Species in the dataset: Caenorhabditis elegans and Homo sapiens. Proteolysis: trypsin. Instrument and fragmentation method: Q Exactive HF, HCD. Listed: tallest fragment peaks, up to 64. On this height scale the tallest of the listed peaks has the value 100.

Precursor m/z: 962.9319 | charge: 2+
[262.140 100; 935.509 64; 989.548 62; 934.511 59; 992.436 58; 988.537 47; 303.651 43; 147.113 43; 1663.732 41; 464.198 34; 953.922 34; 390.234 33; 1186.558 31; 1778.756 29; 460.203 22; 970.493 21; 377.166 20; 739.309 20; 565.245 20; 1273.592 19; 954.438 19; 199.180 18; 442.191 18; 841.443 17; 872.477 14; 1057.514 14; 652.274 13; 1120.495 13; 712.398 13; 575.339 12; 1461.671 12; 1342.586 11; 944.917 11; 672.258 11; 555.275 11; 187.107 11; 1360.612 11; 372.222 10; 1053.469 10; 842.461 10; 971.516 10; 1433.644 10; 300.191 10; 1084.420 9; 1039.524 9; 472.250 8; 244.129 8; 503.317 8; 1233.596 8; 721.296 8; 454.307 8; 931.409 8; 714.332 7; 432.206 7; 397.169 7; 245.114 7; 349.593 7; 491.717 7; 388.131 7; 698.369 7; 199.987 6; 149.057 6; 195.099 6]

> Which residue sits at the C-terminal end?
It is lysine (K).

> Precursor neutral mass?
M = (m/z − 1.00728) × 2 = 1923.849 Da.

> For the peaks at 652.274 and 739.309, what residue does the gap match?
Observed 87.035, residue mass 87.032, matched to serine (S).

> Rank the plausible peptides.
LLAREEEESESSTSDDK
Posterior probability: 0.99
Could also be: none

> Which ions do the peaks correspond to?
y1+ 147.113, y2+ 262.140, y3+ 377.166, y4+ 464.198, y5+ 565.245, y6+ 652.274, y7+ 739.309, y10+ 1084.420, b6+ 712.398, b7+ 841.443, b9+ 1057.514, b10+ 1186.558, b11+ 1273.592, b12+ 1360.612, b13+ 1461.671, b15+ 1663.732, b16+ 1778.756, y2-H2O+ 244.129, y2-NH3+ 245.114, y7-H2O+ 721.296, a2+ 199.180, prec-H2O++ 953.922

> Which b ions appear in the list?
b6, b7, b9, b10, b11, b12, b13, b15 and b16.

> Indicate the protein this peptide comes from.
Transcription termination factor 4, mitochondrial (MTERF4, Q7Z6M4, Homo sapiens), residues 319 to 335.

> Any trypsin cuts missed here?
After R4; 1 in total.

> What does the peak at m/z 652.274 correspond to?
The peak at m/z 652.274 is y6+: the last 6 residues (STSDDK), charge 1+.